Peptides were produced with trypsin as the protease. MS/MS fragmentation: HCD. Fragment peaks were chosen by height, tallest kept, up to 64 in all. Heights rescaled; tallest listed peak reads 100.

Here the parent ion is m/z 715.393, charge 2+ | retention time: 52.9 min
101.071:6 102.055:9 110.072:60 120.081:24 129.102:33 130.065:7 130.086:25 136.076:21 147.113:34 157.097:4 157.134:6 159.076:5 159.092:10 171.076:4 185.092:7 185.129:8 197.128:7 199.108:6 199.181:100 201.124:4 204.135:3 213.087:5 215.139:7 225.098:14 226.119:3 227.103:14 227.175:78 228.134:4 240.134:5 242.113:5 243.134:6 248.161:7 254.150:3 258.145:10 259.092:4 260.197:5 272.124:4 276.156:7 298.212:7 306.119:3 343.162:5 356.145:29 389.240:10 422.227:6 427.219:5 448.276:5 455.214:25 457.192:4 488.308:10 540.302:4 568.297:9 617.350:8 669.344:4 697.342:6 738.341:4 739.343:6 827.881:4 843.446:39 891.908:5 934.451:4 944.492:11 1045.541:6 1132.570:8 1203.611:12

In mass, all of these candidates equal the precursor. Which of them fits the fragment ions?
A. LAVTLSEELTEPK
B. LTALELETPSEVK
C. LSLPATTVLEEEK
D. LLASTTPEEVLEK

The answer is D, LLASTTPEEVLEK.

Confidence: 0.99
What each peak is: [(147.113, "y1"), (276.156, "y2"), (389.240, "y3"), (488.308, "y4"), (617.350, "y5"), (843.446, "y7"), (422.227, "y7++"), (944.492, "y8"), (1045.541, "y9"), (1132.570, "y10"), (1203.611, "y11"), (227.175, "b2"), (298.212, "b3"), (129.102, "y1-H2O"), (130.086, "y1-NH3"), (258.145, "y2-H2O"), (199.181, "a2"), (157.134, "internal-LA-CO"), (159.076, "internal-AS"), (185.129, "internal-LA"), (199.108, "internal-TP"), (215.139, "internal-LE-CO"), (227.103, "internal-PE"), (243.134, "internal-LE"), (259.092, "internal-EE"), (356.145, "internal-PEE"), (455.214, "internal-PEEV"), (457.192, "internal-TPEE"), (568.297, "internal-PEEVL"), (697.342, "internal-PEEVLE"), (102.055, "E immonium")]